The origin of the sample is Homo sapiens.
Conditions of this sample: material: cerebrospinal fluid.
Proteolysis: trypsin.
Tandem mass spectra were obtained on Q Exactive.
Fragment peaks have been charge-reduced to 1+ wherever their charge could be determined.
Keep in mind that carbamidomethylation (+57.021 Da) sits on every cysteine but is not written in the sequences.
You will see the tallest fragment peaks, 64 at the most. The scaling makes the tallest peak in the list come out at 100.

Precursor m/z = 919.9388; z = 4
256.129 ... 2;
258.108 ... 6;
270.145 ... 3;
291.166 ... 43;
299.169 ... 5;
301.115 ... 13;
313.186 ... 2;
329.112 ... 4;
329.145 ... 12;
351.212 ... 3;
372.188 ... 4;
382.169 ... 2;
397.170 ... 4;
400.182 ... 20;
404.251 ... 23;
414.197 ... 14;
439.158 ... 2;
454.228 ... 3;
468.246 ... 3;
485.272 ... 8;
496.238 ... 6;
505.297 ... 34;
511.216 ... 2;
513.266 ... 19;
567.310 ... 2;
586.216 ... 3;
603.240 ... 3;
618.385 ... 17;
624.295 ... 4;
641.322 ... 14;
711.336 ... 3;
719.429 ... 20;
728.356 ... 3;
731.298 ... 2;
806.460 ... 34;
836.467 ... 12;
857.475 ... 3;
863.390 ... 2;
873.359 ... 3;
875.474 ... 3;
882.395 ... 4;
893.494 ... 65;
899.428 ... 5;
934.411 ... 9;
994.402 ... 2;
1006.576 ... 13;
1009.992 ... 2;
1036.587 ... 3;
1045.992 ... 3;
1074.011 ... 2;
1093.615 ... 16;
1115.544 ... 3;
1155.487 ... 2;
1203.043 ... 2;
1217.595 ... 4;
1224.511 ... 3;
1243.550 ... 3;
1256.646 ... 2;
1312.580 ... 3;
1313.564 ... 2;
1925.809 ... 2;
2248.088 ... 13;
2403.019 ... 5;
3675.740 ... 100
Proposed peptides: no confident match
Neutral mass: 3675.726 Da